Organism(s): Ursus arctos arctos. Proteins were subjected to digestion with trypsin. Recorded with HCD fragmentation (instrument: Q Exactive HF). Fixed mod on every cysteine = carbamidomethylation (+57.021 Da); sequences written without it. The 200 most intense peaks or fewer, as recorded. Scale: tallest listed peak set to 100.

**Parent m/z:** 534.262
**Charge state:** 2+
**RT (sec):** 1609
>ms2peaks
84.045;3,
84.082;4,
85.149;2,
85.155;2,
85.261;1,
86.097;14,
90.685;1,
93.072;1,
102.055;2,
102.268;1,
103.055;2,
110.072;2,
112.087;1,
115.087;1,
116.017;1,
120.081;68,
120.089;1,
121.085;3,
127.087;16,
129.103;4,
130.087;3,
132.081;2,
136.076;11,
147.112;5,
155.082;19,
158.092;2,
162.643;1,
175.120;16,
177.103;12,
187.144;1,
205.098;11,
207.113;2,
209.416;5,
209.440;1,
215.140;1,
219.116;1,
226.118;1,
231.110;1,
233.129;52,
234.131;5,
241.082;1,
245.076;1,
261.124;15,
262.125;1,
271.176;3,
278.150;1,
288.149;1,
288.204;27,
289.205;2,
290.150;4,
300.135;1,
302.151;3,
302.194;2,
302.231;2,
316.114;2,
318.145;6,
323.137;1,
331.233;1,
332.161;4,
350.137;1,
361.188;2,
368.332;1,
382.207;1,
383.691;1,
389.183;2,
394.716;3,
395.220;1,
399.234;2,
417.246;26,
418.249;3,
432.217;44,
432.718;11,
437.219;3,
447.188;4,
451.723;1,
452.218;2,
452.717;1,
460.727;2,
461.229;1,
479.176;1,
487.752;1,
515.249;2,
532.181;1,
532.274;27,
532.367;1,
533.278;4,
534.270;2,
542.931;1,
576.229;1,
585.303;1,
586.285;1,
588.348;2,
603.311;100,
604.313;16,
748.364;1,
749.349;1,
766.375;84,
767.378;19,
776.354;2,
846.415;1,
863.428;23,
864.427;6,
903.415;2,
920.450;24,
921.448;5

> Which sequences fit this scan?
1. FGPYADELR 99%

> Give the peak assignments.
603.31 y(5) | 766.38 y(6) | 120.08 immonium F | 233.13 PY-CO internal | 432.22 y(7)++ | 532.27 y(4) | 288.20 y(2) | 417.25 y(3) | 920.45 y(8) | 863.43 y(7) | 767.38 y(6) 13C | 155.08 GP internal | 127.09 GP-CO internal | 175.12 y(1) | 604.31 y(5) 13C | 261.12 PY internal | 86.10 immonium L/I | 177.10 a(2) | 136.08 immonium Y | 432.72 y(7)++ 13C | 205.10 b(2) | 864.43 y(7) 13C | 318.15 GPY internal | 921.45 y(8) 13C | 234.13 PY-CO internal 13C | 447.19 PYAD internal | 332.16 PYA internal | 533.28 y(4) 13C | 302.15 b(3) | 121.09 immonium F 13C | 84.05 immonium E-H2O | 271.18 y(2)-NH3 | 418.25 y(3) 13C | 460.73 y(8)++ | 515.25 y(4)-NH3 | 158.09 y(1)-NH3 | 389.18 GPYA internal | 316.11 ADE internal | 102.06 immonium E | 289.21 y(2) 13C | 399.23 y(3)-H2O | 903.42 y(8)-NH3 | 452.22 y(8)-NH3++ | 383.69 y(6)++ | 245.08 DE internal | 586.29 y(5)-NH3 | 461.23 y(8)++ 13C | 262.13 PY internal 13C | 749.35 y(6)-NH3 | 479.18 YADE internal | 585.30 y(5)-H2O | 748.36 y(6)-H2O | 112.09 immonium R-NH3 | 576.23 PYADE internal | 451.72 y(8)-H2O++ | 452.72 y(8)-NH3++ 13C | 350.14 YAD internal